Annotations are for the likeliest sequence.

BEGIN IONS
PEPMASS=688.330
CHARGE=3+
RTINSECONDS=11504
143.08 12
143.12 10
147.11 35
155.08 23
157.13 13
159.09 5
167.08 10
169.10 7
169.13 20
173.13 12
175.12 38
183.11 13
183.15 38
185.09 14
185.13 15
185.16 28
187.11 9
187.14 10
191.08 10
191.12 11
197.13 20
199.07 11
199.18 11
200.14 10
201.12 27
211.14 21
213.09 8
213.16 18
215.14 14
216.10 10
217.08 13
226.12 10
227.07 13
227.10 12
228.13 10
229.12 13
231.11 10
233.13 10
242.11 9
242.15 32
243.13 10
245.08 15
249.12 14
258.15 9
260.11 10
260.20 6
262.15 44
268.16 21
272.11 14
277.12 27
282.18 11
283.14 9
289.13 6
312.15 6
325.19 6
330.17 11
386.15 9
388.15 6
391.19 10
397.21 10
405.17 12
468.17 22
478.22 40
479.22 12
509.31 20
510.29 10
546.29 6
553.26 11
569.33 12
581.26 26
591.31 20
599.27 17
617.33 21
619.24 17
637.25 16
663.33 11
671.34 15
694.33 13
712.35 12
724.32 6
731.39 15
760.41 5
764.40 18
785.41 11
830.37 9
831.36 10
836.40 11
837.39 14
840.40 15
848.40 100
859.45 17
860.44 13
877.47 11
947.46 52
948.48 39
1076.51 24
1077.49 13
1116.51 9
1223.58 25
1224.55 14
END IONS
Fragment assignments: y1 = 175.12, y2 = 262.15, y3 = 391.19, y4 = 478.22, y5 = 591.31, y7 = 848.40, y8 = 947.46, y9 = 1076.51, y10 = 1223.58, b2 = 245.08, b6 = 599.27, b7 = 712.35, b8 = 840.40, b10 = 1116.51, y6-NH3 = 671.34, y7-H2O = 830.37, y7-NH3 = 831.36, b2-H2O = 227.07, b5-H2O = 468.17, b6-H2O = 581.26, b7-H2O = 694.33, a2 = 217.08, internal SPG = 242.11, internal PGL = 268.16, internal LSE-H2O = 312.15, internal LSE = 330.17, internal QFE = 405.17
Putative peptide: EDSPGLLQFEVC(+57.02)PLSESR (99%)
Explained intensity: 37%
Protein: Mediator of RNA polymerase II transcription subunit 1 (MED1, Q15648)
Protein's organism: Homo sapiens
Stretches of unproven order: E1-D2, S3-L6, C12-P13

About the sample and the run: Material from Homo sapiens was analysed. Digestion of the proteins employed trypsin. Note that fragmentation was by HCD.